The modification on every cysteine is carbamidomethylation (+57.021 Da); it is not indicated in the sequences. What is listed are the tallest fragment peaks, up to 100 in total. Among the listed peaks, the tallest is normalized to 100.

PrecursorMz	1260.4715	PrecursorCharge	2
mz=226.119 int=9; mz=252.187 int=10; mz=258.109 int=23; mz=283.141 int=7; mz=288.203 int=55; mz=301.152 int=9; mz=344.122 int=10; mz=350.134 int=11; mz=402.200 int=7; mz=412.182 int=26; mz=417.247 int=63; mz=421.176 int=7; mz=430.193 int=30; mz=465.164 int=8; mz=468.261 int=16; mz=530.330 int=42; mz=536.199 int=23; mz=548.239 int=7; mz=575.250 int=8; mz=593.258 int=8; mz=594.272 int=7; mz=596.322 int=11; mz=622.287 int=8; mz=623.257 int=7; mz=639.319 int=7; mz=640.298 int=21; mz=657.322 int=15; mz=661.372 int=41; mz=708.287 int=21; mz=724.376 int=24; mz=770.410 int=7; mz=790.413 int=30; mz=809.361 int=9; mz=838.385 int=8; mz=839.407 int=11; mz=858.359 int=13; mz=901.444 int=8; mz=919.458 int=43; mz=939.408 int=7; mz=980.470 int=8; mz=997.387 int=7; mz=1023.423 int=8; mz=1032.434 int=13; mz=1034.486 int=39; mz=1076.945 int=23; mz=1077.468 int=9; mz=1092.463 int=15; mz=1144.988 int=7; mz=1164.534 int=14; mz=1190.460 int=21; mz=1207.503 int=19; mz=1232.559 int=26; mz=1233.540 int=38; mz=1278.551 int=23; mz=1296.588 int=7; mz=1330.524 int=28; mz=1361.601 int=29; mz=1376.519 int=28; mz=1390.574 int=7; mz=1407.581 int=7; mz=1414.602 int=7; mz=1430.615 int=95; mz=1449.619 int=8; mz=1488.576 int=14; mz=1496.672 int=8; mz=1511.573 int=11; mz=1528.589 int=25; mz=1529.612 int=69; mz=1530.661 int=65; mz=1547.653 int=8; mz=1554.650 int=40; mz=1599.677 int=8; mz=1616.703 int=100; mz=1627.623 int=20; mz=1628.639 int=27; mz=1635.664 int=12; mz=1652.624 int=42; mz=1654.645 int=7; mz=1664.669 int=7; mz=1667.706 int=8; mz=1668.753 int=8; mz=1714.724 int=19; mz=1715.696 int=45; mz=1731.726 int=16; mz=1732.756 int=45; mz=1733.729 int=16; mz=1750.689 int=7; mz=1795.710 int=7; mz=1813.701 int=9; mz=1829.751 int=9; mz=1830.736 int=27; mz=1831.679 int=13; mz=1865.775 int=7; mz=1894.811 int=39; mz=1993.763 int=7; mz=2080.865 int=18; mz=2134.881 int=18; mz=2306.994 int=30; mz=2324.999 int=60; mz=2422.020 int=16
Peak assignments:
- 288.203: y2 +IR
- 417.247: y3 +E
- 530.330: y4 +L
- 661.372: y5 +M
- 790.413: y6 +E
- 919.458: y7 +E
- 1034.486: y8 +D
- 1330.524: y10 +S(ph)E
- 301.152: b4
- 430.193: b5 +E
- 593.258: b6 +Y
- 708.287: b7 +D
- 901.444: y7-H2O
- 1232.559: y10-H3PO4
- 1361.601: y11-H3PO4
- 1528.589: y12-H3PO4
- 226.119: b3-H2O
- 283.141: b4-H2O
- 412.182: b5-H2O
- 575.250: b6-H2O
- 402.200: a5
- 258.109: int AGE
- 350.134: int GEY
- 421.176: int AGEY
- 465.164: int GEYD
First choice: TAAGEYDSVS(ph)ES(ph)EDEEMLEIR
Confidence: favoured, 75%
Runners-up: TAAGEYDS(ph)VSES(ph)EDEEMLEIR (outside chance, 25%)
Localization is not certain.

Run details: The sample originates from Homo sapiens. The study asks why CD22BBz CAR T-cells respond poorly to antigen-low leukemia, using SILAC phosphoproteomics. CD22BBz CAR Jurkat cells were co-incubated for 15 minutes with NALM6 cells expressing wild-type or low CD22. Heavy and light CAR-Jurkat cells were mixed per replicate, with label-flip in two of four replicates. The proteins had been digested by trypsin. These spectra were measured on Q Exactive HF-X. Where isotope peaks gave a fragment's charge, it was converted to its singly charged m/z.